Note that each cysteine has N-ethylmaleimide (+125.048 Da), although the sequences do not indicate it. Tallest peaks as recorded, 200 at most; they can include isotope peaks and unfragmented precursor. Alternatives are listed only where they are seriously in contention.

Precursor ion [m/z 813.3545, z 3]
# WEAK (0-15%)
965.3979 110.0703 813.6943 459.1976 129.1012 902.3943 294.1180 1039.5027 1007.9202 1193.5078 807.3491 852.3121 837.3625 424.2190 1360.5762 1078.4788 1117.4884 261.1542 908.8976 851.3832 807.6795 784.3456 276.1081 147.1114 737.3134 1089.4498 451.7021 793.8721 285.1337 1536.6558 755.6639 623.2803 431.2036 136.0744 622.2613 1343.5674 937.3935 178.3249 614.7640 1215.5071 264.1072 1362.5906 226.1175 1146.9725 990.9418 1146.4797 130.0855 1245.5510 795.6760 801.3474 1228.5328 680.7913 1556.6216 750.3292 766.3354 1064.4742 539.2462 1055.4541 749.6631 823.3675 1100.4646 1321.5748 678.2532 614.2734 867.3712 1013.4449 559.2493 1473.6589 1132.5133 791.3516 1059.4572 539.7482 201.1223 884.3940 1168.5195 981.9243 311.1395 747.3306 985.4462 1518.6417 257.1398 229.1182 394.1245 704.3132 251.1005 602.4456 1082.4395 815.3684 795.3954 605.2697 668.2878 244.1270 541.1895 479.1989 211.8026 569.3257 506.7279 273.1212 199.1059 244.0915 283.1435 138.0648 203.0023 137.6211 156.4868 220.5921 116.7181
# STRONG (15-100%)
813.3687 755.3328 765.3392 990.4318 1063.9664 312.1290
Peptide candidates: {"SSHFYDDLLDQSQHPEDYNK": 0.99}
Modifications: none; Formula: C106H148N28O39; Theoretical neutral mass: 2437.0458 Da; Error: -1.7 ppm; Intensity explained: 65%; Bond coverage: 18 of 19; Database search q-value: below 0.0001; Order taken from the database: S12-Q13
Peaks accounted for:
147.1114 y_1 +K
261.1542 y_2 +N
424.2190 y_3 +Y
539.2462 y_4 +D
668.2878 y_5 +E
765.3392 y_6 +P
902.3943 y_7 +H
451.7021 y_7(2+)
1117.4884 y_9 +SQ
559.2493 y_9(2+)
1245.5510 y_10 +Q
623.2803 y_10(2+)
1360.5762 y_11 +D
680.7913 y_11(2+)
1473.6589 y_12 +L
793.8721 y_13(2+) +L
851.3832 y_14(2+) +D
908.8976 y_15(2+) +D
990.4318 y_16(2+) +Y
1063.9664 y_17(2+) +F
755.3328 y_18(3+) +H
784.3456 y_19(3+) +S
312.1290 b_3 +SSH
459.1976 b_4 +F
622.2613 b_5 +Y
852.3121 b_7 +DD
965.3979 b_8 +L
1078.4788 b_9 +L
1193.5078 b_10 +D
1321.5748 b_11 +Q
1536.6558 b_13 +SQ
837.3625 b_14(2+) +H
1007.9202 b_17(2+) +PED
1089.4498 b_18(2+) +Y
1146.4797 b_19(2+) +N
129.1012 y_1-18
130.0855 y_1-17
244.1270 y_2-17
747.3306 y_6-18
884.3940 y_7-18
506.7279 y_8-18(2+)
1100.4646 y_9-17
1228.5328 y_10-17
614.2734 y_10-18(2+)
614.7640 y_10-17(2+)
981.9243 y_16-17(2+)
1055.4541 y_17-17(2+)
294.1180 b_3-18
1518.6417 b_13-18
431.2036 a_4
807.3491 precursor-18(3+)
201.1223 internal DL-28
229.1182 internal DL
244.0915 internal DQ
257.1398 internal HF-28
283.1435 internal FY-28
285.1337 internal HF
311.1395 internal FY
394.1245 internal YDD
541.1895 internal FYDD
110.0703 imm(H)
136.0744 imm(Y)
755.6639 y_18(3+)+i
807.6795 precursor-18(3+)+i
990.9418 y_16(2+)+i
1064.4742 y_17(2+)+i
1146.9725 b_19(2+)+i

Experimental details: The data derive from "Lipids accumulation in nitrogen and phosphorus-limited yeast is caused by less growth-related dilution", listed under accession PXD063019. Species in the dataset: Yarrowia lipolytica and Rhodotorula toruloides. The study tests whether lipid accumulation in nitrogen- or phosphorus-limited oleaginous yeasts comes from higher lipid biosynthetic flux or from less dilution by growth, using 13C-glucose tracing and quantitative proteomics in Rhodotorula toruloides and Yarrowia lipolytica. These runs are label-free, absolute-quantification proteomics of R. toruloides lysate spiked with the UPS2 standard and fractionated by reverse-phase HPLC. Recorded for this sample: strain: IFO0880; material: cells; method: label-free data-dependent acquisition, Orbitrap Fusion Lumos. Digestion enzyme: trypsin. Dissociation method: HCD.